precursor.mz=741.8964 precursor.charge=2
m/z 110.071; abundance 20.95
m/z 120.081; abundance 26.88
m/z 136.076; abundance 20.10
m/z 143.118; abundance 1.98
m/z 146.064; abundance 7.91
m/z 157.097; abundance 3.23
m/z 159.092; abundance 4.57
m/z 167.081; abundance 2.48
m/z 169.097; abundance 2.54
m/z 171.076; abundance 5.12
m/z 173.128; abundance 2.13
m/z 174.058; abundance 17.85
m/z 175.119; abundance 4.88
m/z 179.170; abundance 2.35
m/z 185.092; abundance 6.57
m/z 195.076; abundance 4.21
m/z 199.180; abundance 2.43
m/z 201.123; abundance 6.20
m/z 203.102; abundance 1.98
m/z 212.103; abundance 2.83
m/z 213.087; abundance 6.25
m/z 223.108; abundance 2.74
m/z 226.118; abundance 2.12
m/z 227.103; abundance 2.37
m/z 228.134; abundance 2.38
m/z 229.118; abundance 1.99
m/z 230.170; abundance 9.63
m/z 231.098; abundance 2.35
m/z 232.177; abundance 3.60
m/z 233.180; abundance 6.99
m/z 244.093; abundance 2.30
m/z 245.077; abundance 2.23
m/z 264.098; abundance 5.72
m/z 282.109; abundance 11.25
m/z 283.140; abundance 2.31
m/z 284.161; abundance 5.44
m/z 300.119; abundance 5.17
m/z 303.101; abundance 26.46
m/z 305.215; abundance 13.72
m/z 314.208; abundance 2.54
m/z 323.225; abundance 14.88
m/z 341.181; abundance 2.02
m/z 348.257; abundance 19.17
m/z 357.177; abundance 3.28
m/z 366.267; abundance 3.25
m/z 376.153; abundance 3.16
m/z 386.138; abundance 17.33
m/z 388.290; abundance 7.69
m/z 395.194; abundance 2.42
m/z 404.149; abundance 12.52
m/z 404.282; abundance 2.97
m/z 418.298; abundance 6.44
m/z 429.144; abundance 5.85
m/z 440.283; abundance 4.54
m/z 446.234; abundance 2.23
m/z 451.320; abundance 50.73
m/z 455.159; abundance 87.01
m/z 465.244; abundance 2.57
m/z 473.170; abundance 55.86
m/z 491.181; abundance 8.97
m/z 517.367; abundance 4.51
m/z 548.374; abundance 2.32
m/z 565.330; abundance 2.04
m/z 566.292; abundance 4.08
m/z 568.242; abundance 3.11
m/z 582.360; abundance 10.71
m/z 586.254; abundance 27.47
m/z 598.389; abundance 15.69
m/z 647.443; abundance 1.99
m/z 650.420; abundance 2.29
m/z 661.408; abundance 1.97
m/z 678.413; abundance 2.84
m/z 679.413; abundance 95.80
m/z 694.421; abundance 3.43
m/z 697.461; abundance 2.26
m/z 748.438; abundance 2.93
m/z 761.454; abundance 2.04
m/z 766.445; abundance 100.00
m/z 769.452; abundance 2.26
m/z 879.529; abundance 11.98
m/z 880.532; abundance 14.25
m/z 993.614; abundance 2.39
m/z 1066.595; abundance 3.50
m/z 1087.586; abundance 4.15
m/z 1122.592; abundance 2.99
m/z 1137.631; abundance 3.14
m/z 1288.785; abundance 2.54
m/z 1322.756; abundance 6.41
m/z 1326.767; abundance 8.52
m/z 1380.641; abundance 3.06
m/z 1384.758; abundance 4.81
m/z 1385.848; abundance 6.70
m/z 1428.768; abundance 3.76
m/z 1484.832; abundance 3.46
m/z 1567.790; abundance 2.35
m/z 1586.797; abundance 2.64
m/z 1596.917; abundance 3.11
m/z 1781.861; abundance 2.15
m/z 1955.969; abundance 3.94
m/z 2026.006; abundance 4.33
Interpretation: [Acetyl]-METSLISPMK[TMTpro], secure
Modified residues: acetylation on the N-terminus and a TMTpro tag on K10
Elemental formula: C58[13C]7H112N12[15N]2O20S2
Backbone bonds with an ion: 9 of 9
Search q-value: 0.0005
Protein match: FK506-binding protein-like (Fkbpl, Q6MG81)
Location: 1-10
Species: Rattus norvegicus
Residues whose order the peaks leave open: none
Peaks accounted for:
451.32 y1
582.36 y2
679.41 y3
766.45 y4
879.53 y5
174.06 b1
303.10 b2
404.15 b3
491.18 b4
565.33 y2-NH3
748.44 y4-H2O
386.14 b3-H2O
473.17 b4-H2O
586.25 b5-H2O
146.06 a1
376.15 a3
157.10 internal SP-CO
167.08 internal SP-H2O
173.13 internal SL-CO
185.09 internal SP
201.12 internal SL
203.10 internal ET-CO
213.09 internal ET-H2O
231.10 internal ET
314.21 internal SLI
305.22 tag ion

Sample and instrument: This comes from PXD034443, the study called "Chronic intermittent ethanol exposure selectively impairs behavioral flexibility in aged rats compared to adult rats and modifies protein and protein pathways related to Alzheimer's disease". Sample: Rattus norvegicus. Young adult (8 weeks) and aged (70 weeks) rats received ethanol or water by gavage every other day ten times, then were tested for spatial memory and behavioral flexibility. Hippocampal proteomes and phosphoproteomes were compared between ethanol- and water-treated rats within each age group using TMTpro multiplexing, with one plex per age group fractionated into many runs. The sample: material: hippocampus; time: aged (70 weeks old at start); tmt mix: ethanol gavage and water gavage rats; fraction: 1. The digest was prepared with trypsin. Measured on Q Exactive HF.